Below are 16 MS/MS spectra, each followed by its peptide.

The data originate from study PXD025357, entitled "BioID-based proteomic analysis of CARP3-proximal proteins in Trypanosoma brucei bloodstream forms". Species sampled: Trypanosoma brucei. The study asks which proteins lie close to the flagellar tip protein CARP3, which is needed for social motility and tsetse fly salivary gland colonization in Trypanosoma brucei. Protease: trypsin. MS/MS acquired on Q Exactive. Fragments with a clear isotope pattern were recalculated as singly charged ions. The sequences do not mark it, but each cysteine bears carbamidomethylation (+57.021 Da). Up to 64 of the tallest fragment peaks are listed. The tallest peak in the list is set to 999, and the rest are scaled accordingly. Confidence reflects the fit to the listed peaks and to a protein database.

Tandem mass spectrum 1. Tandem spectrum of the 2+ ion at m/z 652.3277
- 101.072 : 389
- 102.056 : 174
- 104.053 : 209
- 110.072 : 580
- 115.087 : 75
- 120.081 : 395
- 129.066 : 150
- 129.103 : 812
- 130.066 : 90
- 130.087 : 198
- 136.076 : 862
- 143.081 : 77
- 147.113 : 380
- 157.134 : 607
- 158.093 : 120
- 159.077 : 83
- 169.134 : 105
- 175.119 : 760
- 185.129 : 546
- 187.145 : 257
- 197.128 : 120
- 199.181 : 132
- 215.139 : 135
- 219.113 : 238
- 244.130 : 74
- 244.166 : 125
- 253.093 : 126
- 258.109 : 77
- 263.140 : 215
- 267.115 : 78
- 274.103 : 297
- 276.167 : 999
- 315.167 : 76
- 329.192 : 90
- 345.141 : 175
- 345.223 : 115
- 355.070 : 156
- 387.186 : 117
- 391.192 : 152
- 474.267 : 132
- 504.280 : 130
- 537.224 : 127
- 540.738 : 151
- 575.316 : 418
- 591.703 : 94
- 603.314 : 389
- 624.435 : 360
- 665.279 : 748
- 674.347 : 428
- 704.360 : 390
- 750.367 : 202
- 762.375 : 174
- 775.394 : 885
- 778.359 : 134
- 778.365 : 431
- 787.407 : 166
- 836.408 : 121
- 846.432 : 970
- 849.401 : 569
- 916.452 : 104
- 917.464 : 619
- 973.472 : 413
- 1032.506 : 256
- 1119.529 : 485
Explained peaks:
175.119,y_1 +R
276.167,y_2 +T
391.192,y_3 +D
504.280,y_4 +I
575.316,y_5 +A
704.360,y_6 +E
775.394,y_7 +A
846.432,y_8 +A
917.464,y_9 +A
1032.506,y_10 +D
1119.529,y_11 +S
185.129,b_2 +LA
387.186,b_4 +SD
158.093,y_1-NH3
157.134,a_2
244.166,a_3
258.109,DAA internal
274.103,ASD internal
345.141,ASDA internal
102.056,imm. E
Interpretation: LASDAAAEAIDTR (near certain)
PTMs: none | Cleavages seen: 11 of 12

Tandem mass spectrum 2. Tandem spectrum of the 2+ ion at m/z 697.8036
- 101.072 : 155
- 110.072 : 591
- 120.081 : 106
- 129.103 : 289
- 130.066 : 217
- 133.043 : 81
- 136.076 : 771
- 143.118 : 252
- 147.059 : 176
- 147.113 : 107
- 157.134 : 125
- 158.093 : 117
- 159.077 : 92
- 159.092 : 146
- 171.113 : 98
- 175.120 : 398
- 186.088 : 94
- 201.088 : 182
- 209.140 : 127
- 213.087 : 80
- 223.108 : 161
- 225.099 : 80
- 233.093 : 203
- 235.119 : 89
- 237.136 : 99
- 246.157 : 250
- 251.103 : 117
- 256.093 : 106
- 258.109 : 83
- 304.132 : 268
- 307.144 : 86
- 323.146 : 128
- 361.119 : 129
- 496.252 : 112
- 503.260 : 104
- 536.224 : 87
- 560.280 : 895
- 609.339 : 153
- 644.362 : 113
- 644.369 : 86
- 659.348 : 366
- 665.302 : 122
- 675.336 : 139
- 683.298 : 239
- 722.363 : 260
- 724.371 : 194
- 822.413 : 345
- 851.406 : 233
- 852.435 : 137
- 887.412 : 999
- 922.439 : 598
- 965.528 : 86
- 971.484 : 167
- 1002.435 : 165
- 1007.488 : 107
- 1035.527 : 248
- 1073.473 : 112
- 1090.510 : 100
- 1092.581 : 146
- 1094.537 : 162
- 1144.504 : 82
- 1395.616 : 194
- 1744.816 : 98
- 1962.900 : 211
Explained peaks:
175.120,y_1 +R
675.336,y_5
887.412,y_7 +PD
1002.435,y_8 +D
1073.473,y_9 +A
1144.504,y_10 +A
251.103,b_2 +YS
158.093,y_1-NH3
233.093,b_2-H2O
304.132,b_3-H2O
223.108,a_2
258.109,AAD internal
136.076,imm. Y
Interpretation: YSAADPDLEEER (very likely)
PTMs: none | Cleavages seen: 6 of 11

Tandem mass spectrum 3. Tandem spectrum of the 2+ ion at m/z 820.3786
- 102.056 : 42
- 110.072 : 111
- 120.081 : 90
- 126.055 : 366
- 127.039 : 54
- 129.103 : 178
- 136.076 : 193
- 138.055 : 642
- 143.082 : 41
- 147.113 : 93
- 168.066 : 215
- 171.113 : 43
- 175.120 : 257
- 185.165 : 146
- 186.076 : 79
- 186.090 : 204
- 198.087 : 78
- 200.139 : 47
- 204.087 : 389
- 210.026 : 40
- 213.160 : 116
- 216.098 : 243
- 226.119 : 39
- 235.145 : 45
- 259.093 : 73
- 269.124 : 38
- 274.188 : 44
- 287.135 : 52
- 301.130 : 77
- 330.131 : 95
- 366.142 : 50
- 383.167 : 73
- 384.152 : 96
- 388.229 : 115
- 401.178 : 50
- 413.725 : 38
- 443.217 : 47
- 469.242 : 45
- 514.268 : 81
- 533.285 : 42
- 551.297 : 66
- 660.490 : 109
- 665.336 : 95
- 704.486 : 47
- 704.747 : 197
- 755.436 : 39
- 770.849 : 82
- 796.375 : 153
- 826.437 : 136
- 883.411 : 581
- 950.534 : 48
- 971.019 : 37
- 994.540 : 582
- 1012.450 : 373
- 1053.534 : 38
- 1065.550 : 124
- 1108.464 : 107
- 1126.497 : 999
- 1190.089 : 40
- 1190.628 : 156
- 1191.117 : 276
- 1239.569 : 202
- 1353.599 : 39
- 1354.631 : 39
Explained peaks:
175.120,y_1 +R
274.188,y_2 +V
388.229,y_3 +N
551.297,y_4 +Y
665.336,y_5 +N
796.375,y_6 +M
883.411,y_7 +S
1012.450,y_8 +E
1126.497,y_9 +N
1239.569,y_10 +I
1353.599,y_11 +N
186.090,b_2 +AN
287.135,b_3 +T
401.178,b_4 +N
514.268,b_5 +I
533.285,y_4-H2O
1108.464,y_9-H2O
269.124,b_3-H2O
383.167,b_4-H2O
384.152,b_4-NH3
198.087,NT-H2O internal
216.098,NT internal
102.056,imm. E
136.076,imm. Y
Interpretation: ANTNINESMNYNVR (near certain)
PTMs: none | Cleavages seen: 12 of 13

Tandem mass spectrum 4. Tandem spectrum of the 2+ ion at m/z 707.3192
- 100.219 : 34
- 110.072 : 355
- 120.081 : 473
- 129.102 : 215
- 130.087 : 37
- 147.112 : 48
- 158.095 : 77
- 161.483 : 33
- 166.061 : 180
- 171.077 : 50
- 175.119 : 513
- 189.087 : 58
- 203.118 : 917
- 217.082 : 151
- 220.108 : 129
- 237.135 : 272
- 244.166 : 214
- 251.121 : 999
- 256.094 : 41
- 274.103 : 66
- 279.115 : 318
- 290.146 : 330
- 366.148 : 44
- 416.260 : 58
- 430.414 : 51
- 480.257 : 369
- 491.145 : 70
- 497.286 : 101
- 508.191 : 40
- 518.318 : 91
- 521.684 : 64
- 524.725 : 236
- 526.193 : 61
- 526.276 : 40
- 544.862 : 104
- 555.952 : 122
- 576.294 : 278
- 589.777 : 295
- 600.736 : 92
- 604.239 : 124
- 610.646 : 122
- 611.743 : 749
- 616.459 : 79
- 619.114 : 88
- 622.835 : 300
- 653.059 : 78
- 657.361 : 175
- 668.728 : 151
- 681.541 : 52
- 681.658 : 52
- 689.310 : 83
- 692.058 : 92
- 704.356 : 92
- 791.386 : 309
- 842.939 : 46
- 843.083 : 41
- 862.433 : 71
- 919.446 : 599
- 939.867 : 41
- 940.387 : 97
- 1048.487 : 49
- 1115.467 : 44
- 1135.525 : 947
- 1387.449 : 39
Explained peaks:
147.112,y_1 +K
244.166,y_2 +P
576.294,y_6
704.356,y_7 +Q
791.386,y_8 +S
862.433,y_9 +A
919.446,y_10 +G
1048.487,y_11 +E
1135.525,y_12 +S
279.115,b_2 +FM
366.148,b_3 +S
129.102,y_1-H2O
130.087,y_1-NH3
251.121,a_2
256.094,SEG-H2O internal
274.103,SEG internal
120.081,imm. F
Interpretation: FMSEGASQGSSTPK (near certain)
PTMs: none | Cleavages seen: 9 of 13

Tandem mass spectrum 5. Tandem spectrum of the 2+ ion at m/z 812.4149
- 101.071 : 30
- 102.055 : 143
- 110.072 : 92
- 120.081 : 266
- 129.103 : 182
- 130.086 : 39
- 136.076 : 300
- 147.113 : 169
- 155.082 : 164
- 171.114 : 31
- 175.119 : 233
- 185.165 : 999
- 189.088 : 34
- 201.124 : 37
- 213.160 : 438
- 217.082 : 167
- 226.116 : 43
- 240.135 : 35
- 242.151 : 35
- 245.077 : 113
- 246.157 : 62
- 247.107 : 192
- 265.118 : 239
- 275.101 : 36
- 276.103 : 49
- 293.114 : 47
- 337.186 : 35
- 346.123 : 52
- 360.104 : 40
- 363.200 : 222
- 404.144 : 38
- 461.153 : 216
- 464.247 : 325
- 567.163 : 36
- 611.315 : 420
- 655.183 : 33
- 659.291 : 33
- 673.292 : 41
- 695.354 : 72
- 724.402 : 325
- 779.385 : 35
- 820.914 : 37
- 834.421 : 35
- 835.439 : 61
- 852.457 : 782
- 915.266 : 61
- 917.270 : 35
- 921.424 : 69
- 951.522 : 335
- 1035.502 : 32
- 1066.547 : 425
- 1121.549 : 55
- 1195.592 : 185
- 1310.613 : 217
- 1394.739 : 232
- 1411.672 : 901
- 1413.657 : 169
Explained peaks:
175.119,y_1 +R
363.200,y_3 +ST
464.247,y_4 +T
611.315,y_5 +F
724.402,y_6 +L
852.457,y_7 +Q
951.522,y_8 +V
1066.547,y_9 +D
1195.592,y_10 +E
1310.613,y_11 +D
1411.672,y_12 +T
213.160,b_2 +LV
673.292,b_6
835.439,y_7-NH3
185.165,a_2
189.088,TS internal
201.124,VT internal
217.082,TD internal
242.151,QL internal
245.077,DE internal
346.123,TDE internal
360.104,DED internal
461.153,TDED internal
101.071,imm. Q
102.055,imm. E
120.081,imm. F
Interpretation: LVTDEDVQLFTSTR (near certain)
PTMs: none | Cleavages seen: 11 of 13

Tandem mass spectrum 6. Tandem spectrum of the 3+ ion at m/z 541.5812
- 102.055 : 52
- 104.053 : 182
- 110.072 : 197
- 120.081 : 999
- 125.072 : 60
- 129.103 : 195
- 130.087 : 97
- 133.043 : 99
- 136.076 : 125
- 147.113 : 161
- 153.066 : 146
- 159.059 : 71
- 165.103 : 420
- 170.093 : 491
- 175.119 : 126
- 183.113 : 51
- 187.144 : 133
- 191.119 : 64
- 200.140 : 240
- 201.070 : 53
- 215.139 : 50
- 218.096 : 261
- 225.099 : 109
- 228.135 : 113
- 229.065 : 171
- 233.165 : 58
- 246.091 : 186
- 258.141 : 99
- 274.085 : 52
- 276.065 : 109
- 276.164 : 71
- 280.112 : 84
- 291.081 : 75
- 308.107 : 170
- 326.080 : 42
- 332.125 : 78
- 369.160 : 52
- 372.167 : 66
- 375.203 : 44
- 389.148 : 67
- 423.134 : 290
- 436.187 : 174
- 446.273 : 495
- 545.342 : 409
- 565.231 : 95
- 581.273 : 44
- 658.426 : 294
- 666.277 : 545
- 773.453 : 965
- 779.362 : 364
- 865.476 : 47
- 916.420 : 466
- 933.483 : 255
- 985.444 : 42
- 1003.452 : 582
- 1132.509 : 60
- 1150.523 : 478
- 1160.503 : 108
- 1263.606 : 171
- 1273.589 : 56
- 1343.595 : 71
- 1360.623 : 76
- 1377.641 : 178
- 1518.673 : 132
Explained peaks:
147.113,y_1 +K
436.187,y_3 +CE
565.231,y_4 +E
666.277,y_5 +T
779.362,y_6 +I
916.420,y_7 +H
1003.452,y_8 +S
1150.523,y_9 +F
1263.606,y_10 +L
1377.641,y_11 +N
246.091,b_2 +NM
129.103,y_1-H2O
130.087,y_1-NH3
985.444,y_8-H2O
1132.509,y_9-H2O
1360.623,y_11-NH3
229.065,b_2-NH3
218.096,a_2
187.144,IT-CO internal
200.140,NL-CO internal
215.139,IT internal
225.099,SH internal
228.135,NL internal
372.167,FSH internal
375.203,NLF internal
102.055,imm. E
104.053,imm. M
110.072,imm. H
120.081,imm. F
133.043,imm. C(cam)
Interpretation: NMNLFSHITECEK (near certain)
PTMs: only the fixed ones | Cleavages seen: 10 of 12

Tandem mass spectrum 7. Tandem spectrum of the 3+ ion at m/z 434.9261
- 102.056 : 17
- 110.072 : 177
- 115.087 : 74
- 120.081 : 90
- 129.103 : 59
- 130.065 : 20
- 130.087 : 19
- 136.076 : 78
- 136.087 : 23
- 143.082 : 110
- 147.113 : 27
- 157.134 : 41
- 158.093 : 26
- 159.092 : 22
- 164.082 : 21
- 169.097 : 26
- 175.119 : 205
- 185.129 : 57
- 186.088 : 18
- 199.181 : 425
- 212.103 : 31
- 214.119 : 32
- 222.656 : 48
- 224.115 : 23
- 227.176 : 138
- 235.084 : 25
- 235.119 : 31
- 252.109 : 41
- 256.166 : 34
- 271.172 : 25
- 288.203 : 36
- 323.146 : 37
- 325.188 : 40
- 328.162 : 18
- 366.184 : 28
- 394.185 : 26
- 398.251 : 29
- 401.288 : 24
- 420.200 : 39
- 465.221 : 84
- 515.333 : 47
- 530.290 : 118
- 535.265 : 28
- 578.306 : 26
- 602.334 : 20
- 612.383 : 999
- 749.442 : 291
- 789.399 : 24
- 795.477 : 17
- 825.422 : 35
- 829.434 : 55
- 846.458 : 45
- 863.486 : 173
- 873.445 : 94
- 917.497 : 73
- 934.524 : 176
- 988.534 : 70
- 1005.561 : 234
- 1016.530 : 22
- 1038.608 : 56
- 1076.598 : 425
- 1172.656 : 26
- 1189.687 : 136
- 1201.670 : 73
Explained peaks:
175.119,y_1 +R
288.203,y_2 +I
401.288,y_3 +I
515.333,y_4 +N
612.383,y_5 +P
749.442,y_6 +H
863.486,y_7 +N
934.524,y_8 +A
1005.561,y_9 +A
1076.598,y_10 +A
1189.687,y_11 +L
227.176,b_2 +IL
158.093,y_1-NH3
846.458,y_7-NH3
917.497,y_8-NH3
988.534,y_9-NH3
530.290,y_10-NH3^2+
1172.656,y_11-NH3
199.181,a_2
115.087,AA-CO internal
143.082,AA internal
157.134,LA-CO internal
185.129,LA internal
186.088,AN internal
212.103,PN internal
214.119,AAA internal
224.115,NH-CO internal
235.119,HP internal
252.109,NH internal
256.166,LAA internal
323.146,ANH internal
325.188,PNI internal
328.162,AAAN internal
394.185,AANH internal
420.200,ANHP internal
110.072,imm. H
Interpretation: ILAAANHPNIIR (near certain)
PTMs: none | Cleavages seen: 11 of 11

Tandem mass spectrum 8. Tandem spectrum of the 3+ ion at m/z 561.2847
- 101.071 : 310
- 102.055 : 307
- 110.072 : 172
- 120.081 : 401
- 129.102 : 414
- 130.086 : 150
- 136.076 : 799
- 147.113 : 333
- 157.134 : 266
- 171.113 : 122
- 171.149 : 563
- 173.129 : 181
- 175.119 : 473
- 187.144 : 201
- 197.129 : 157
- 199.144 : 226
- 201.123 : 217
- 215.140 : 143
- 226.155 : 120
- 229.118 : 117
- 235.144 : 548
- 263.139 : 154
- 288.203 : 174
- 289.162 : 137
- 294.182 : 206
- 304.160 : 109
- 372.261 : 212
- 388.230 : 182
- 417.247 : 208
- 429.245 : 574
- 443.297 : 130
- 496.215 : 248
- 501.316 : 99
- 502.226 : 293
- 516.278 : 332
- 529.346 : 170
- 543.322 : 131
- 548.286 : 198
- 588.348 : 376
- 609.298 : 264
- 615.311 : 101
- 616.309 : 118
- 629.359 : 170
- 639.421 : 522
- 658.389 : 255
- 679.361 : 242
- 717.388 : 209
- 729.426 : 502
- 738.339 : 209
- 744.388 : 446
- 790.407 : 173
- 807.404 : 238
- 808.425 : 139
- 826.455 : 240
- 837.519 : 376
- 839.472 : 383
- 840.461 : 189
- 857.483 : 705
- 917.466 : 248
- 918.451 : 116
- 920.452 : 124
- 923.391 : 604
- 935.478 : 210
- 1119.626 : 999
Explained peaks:
147.113,y_1 +K
429.245,y_5
516.278,y_6 +S
629.359,y_7 +I
744.388,y_8 +D
496.215,b_5
609.298,b_6 +I
738.339,b_7 +E
129.102,y_1-H2O
130.086,y_1-NH3
920.452,b_9-H2O
102.055,imm. E
110.072,imm. H
Interpretation: AHTDAIESIDISPGAGK (near certain)
PTMs: none | Cleavages seen: 8 of 16

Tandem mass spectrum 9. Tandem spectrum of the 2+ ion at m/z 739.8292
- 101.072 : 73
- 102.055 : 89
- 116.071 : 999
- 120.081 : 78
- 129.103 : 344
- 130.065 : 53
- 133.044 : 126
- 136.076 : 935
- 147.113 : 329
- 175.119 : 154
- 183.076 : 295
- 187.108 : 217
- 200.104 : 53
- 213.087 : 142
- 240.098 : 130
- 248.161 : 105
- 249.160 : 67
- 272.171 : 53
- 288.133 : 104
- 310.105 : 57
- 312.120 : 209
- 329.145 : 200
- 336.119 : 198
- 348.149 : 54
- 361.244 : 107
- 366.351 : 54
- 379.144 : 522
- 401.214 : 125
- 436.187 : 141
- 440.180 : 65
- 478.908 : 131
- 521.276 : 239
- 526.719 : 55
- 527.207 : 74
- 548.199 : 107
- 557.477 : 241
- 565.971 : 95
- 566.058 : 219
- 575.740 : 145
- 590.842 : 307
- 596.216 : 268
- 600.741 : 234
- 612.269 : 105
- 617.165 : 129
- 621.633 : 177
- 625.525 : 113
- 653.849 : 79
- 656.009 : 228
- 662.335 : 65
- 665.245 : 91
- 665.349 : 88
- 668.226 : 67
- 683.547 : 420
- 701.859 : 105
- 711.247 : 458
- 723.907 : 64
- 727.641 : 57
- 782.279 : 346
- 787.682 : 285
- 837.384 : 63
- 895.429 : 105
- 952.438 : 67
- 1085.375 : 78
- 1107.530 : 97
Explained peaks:
116.071,y_1 +P
187.108,y_2 +A
895.429,y_10
952.438,y_11 +G
183.076,b_2 +(pyro)-QA
312.120,b_3 +E
440.180,b_4 +Q
527.207,b_5 +S
101.072,imm. Q
102.055,imm. E
Interpretation: (pyro)-QAEQSGPAGAHTSSAP (very likely)
PTMs: cyclisation to pyroglutamate on the N-terminus | Cleavages seen: 7 of 15

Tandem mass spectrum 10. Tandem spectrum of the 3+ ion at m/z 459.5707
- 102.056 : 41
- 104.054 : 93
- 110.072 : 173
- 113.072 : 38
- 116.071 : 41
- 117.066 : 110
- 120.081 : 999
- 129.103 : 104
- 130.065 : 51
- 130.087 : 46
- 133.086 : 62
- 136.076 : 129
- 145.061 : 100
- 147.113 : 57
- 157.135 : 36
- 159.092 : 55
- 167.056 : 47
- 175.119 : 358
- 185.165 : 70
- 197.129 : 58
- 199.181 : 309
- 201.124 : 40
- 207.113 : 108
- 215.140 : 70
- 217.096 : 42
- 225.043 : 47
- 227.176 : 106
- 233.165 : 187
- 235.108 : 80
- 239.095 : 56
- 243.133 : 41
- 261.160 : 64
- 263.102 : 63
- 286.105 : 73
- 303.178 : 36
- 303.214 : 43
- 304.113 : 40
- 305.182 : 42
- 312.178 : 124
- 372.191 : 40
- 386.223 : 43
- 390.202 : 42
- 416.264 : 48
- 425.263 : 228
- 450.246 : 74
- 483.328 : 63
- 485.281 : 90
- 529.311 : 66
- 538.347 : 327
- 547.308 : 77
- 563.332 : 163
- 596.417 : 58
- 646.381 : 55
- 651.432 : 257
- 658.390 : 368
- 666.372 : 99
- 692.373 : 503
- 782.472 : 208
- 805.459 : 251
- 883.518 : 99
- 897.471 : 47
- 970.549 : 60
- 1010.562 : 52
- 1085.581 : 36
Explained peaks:
175.119,y_1 +R
312.178,y_2 +H
425.263,y_3 +L
538.347,y_4 +L
651.432,y_5 +L
782.472,y_6 +M
883.518,y_7 +T
970.549,y_8 +S
1085.581,y_9 +D
145.061,b_2 +GS
117.066,a_2
199.181,LL-CO internal
207.113,SF-CO internal
217.096,SF-H2O internal
227.176,LL internal
235.108,SF internal
263.102,FD internal
286.105,DST-H2O internal
304.113,DST internal
104.054,imm. M
110.072,imm. H
120.081,imm. F
Interpretation: GSFDSTMLLLHR (near certain)
PTMs: none | Cleavages seen: 10 of 11

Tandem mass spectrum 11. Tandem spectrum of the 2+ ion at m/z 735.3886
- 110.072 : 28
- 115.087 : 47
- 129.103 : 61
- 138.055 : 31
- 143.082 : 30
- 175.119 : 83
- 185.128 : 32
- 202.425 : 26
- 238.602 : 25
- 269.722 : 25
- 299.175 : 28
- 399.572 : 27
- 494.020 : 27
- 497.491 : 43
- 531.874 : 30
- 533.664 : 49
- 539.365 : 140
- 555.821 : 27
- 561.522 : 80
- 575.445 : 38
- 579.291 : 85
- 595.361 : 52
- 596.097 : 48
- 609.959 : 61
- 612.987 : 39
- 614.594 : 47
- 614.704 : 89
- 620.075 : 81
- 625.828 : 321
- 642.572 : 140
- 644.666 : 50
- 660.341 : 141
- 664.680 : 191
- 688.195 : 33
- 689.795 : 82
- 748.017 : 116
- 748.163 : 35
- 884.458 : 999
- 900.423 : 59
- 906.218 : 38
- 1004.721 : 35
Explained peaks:
175.119,y_1 +R
884.458,y_8
185.128,b_2 +LA
299.175,b_3 +N
110.072,imm. H
Interpretation: LANSSLPVSHTSTR (very likely)
PTMs: none | Cleavages seen: 4 of 13

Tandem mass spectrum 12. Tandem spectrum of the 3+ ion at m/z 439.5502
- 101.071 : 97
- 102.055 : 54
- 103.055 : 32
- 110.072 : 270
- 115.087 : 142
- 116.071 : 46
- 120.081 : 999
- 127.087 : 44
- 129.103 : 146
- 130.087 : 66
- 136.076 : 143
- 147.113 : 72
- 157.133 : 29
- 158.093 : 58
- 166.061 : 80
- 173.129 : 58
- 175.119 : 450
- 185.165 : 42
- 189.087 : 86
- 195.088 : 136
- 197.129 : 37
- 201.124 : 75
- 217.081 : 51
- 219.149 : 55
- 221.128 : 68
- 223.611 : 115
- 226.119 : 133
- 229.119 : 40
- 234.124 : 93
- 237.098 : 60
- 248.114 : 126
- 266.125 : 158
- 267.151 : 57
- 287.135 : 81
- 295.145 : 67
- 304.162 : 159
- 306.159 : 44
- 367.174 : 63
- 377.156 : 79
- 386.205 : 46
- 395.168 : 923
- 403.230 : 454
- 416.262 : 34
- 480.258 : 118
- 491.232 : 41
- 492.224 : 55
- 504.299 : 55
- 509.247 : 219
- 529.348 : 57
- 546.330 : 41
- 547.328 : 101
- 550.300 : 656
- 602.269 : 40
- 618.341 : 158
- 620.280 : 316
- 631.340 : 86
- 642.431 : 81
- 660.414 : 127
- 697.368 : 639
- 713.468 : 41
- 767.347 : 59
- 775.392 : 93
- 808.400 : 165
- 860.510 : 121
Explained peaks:
175.119,y_1 +R
304.162,y_2 +E
403.230,y_3 +V
550.300,y_4 +F
697.368,y_5 +F
195.088,b_2 +HG
266.125,b_3 +A
395.168,b_4 +E
492.224,b_5 +P
620.280,b_6 +Q
767.347,b_7 +F
158.093,y_1-NH3
287.135,y_2-NH3
386.205,y_3-NH3
808.400,y_6-NH3
248.114,b_3-H2O
377.156,b_4-H2O
602.269,b_6-H2O
367.174,a_4
201.124,VE-CO internal
226.119,PQ internal
229.119,VE internal
267.151,FF-CO internal
295.145,FF internal
101.071,imm. Q
102.055,imm. E
110.072,imm. H
120.081,imm. F
Interpretation: HGAEPQFFVER (near certain)
PTMs: none | Cleavages seen: 9 of 10

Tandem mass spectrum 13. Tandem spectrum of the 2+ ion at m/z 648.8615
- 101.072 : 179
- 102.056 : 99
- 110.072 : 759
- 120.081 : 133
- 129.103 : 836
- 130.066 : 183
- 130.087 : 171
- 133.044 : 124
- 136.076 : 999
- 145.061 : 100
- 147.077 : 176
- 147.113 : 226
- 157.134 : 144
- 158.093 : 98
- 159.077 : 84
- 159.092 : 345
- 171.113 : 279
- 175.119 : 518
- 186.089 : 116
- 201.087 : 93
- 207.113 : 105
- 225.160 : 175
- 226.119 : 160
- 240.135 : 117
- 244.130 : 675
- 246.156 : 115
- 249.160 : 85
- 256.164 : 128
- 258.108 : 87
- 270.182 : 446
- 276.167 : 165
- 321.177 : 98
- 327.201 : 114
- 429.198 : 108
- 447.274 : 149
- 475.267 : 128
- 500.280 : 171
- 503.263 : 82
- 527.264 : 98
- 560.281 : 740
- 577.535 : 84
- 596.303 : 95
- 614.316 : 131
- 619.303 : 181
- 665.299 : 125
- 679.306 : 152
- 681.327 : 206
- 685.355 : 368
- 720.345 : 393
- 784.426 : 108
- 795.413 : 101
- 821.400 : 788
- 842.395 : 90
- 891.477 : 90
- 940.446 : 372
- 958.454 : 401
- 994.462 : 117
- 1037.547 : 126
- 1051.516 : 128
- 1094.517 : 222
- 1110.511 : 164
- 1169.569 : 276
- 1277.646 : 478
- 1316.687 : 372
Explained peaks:
147.077,y_1 +Q
244.130,y_2 +P
500.280,y_4 +KQ
171.113,b_2 +IG
270.182,b_3 +V
226.119,y_2-H2O
101.072,imm. Q
102.056,imm. E
Interpretation: IGVVAEEVKQPQ (very likely)
PTMs: none | Cleavages seen: 5 of 11

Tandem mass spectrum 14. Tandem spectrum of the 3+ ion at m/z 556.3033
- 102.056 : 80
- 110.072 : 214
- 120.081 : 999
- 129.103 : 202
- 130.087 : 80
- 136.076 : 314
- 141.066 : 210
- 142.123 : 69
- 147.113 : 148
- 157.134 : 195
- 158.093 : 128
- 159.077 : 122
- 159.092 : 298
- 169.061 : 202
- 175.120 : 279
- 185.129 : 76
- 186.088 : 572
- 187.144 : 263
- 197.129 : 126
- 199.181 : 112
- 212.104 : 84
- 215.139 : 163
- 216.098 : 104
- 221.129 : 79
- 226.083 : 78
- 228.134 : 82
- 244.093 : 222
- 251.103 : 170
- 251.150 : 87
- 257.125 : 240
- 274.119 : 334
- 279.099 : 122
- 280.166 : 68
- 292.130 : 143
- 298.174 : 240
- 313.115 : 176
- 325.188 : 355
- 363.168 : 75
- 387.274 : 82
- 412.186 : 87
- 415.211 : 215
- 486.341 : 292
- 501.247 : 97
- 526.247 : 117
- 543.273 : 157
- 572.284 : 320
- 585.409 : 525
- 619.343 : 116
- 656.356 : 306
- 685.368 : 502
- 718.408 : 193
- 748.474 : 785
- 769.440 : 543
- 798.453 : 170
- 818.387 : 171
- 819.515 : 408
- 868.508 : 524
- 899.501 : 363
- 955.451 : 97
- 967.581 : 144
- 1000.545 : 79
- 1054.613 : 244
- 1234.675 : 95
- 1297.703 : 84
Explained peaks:
147.113,y_1 +K
415.211,y_3 +HM
543.273,y_4 +Q
656.356,y_5 +L
769.440,y_6 +L
868.508,y_7 +V
967.581,y_8 +V
1054.613,y_9 +S
1297.703,y_11 +NE
186.088,b_2 +AN
257.125,b_3 +A
129.103,y_1-H2O
130.087,y_1-NH3
526.247,y_4-NH3
169.061,b_2-NH3
1234.675,b_12-H2O
158.093,a_2
102.056,imm. E
110.072,imm. H
Interpretation: ANAINESVVLLQHMK (near certain)
PTMs: none | Cleavages seen: 11 of 14

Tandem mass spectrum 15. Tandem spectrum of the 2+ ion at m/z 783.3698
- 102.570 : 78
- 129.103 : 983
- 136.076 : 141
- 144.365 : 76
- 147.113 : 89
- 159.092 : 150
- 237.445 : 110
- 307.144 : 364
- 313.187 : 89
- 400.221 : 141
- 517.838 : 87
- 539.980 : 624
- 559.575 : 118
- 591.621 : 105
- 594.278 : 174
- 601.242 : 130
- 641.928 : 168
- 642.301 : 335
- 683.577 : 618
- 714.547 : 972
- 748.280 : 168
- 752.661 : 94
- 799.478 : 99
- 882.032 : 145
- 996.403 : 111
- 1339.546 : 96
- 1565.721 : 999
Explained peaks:
147.113,y_1 +K
307.144,y_2 +C
594.278,y_4 +TW
996.403,y_8
400.221,b_4
129.103,y_1-H2O
1565.721,precursor
159.092,imm. W
Interpretation: KVGDAVETGDTWCK (very likely)
PTMs: only the fixed ones | Cleavages seen: 5 of 13

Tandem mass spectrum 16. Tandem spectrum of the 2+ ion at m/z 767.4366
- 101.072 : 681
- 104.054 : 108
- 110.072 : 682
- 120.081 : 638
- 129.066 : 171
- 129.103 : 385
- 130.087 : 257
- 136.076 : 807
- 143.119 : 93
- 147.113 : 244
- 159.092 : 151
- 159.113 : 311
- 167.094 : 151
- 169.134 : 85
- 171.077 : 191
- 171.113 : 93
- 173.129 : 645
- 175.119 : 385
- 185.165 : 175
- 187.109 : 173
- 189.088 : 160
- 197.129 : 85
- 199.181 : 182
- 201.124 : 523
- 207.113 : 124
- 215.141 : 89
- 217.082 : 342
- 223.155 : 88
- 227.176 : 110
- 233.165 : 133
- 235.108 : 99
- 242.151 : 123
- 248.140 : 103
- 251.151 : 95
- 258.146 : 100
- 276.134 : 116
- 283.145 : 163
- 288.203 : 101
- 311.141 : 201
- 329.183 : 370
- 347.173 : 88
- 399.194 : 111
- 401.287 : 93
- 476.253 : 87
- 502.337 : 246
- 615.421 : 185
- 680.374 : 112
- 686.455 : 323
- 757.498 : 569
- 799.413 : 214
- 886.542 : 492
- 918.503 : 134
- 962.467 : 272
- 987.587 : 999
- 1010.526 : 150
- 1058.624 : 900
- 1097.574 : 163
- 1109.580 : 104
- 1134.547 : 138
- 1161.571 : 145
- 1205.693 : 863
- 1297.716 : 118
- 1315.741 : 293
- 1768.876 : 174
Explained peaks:
175.119,y_1 +R
288.203,y_2 +I
401.287,y_3 +I
502.337,y_4 +T
615.421,y_5 +I
686.455,y_6 +A
757.498,y_7 +A
886.542,y_8 +E
987.587,y_9 +T
1058.624,y_10 +A
1205.693,y_11 +F
201.124,b_2 +SL
329.183,b_3 +Q
476.253,b_4 +F
1315.741,y_12-H2O
173.129,a_2
197.129,IT-H2O internal
199.181,II-CO internal
215.141,IT internal
227.176,II internal
242.151,LQ internal
248.140,QF-CO internal
276.134,QF internal
347.173,QFA internal
101.072,imm. Q
120.081,imm. F
Interpretation: SLQFATEAAITIIR (near certain)
PTMs: none | Cleavages seen: 12 of 13